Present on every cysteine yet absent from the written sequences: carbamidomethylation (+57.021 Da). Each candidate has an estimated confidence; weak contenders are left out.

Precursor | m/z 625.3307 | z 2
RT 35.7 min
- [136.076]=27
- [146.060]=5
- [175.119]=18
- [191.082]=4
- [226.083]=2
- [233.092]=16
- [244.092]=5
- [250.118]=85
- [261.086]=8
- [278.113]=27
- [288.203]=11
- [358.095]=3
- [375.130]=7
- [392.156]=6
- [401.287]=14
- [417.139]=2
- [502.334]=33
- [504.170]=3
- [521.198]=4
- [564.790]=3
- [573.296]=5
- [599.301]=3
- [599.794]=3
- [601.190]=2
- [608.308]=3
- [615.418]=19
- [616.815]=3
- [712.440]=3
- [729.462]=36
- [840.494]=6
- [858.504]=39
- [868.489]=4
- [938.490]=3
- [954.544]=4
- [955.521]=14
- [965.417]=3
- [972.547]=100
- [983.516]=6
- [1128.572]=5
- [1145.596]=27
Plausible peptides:
  NYNENLTLIR [99%]
Modified residues: none
Molecular formula: C54H88N16O18
Monoisotopic mass: 1248.6463 Da
Matched intensity: 83%
Observed mass: 1248.647 Da
Stretches of unproven order: N1-Y2
Annotated peaks:
175.12 → y1
288.20 → y2
401.29 → y3
502.33 → y4
615.42 → y5
729.46 → y6
858.50 → y7
972.55 → y8
278.11 → b2
392.16 → b3
521.20 → b4
712.44 → y6-NH3
840.49 → y7-H2O
954.54 → y8-H2O
955.52 → y8-NH3
261.09 → b2-NH3
375.13 → b3-NH3
504.17 → b4-NH3
250.12 → a2
616.82 → parent-NH3²⁺
226.08 → internal NE-H2O
244.09 → internal NE
136.08 → immonium Y

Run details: Recorded for this sample: run type: standard. These are HCD spectra. Origin: chemical peptide synthesis.